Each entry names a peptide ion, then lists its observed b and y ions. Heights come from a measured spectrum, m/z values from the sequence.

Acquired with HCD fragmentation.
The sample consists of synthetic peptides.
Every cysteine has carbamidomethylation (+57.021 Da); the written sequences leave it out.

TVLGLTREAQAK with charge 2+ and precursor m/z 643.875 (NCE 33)
147.113 326 y1
201.123 825 b2
218.150 239 y2
314.207 65 b3
346.208 43 y3
371.229 109 b4
417.246 87 y4
458.764 22 y8++
487.275 130 y9++
535.304 65 b10++
543.817 890 y10++
546.288 43 y5
570.822 22 b11++
593.351 109 y11++
803.437 217 y7
870.504 152 b8
916.521 109 y8
941.541 195 b9
973.543 760 y9
1069.600 434 b10
1086.627 999 y10
1140.637 239 b11
1185.695 22 y11

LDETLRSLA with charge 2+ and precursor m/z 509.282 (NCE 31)
229.118 490 b2
446.272 170 y4
559.356 270 y5
660.404 509 y6
728.394 90 b6
789.446 999 y7
815.426 230 b7
904.473 939 y8

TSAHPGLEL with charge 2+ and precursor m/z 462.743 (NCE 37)
132.102 999 y1
189.087 120 b2
247.622 10 b5++
261.145 30 y2
276.132 80 b6++
397.183 789 b4
431.250 10 y4
494.236 40 b5
528.303 340 y5
551.257 390 b6
664.341 390 b7
736.399 30 y7
793.384 140 b8
823.431 50 y8

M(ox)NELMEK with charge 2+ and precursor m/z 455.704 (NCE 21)
147.113 714 y1
262.086 628 b2
276.155 799 y2
391.128 457 b3
407.196 999 y3
504.212 371 b4
520.280 913 y4
635.253 171 b5
649.323 799 y5
763.365 542 y6

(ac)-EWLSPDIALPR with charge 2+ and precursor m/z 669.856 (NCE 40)
175.119 160 y1
272.172 669 y2
358.140 759 b2
385.256 130 y3
391.232 60 y7++
456.293 230 y4
471.224 100 b3
558.256 20 b4
569.377 999 y5
684.404 160 y6
781.457 959 y7
868.489 979 y8
981.573 260 y9
1167.652 20 y10

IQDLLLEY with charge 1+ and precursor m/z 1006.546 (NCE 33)
242.150 180 b2
311.124 10 y2
357.177 999 b3
424.208 10 y3
470.261 609 b4
583.345 230 b5
696.429 20 b6
825.472 10 b7

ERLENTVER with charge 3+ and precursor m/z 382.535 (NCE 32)
175.119 619 y1
286.151 430 b2
304.162 999 y2
399.235 200 b3
403.230 559 y3
504.278 180 y4
528.278 300 b4
618.321 70 y5
642.321 330 b5
743.368 80 b6

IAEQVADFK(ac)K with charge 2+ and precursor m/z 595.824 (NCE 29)
147.113 130 y1
185.128 480 b2
314.171 180 b3
317.218 200 y2
375.213 40 y6++
439.243 60 y7++
442.230 190 b4
464.287 290 y3
503.764 50 y8++
539.282 40 y9++
541.298 110 b5
579.314 340 y4
612.335 10 b6
650.351 999 y5
727.362 10 b7
749.419 649 y6
877.478 280 y7
1006.520 350 y8
1044.536 10 b9
1077.557 310 y9

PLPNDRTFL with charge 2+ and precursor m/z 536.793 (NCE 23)
132.102 10 y1
211.144 320 b2
431.725 500 y7++
471.246 30 b8++
488.267 60 y8++
536.319 100 y4
765.389 20 y6
862.442 999 y7
975.526 30 y8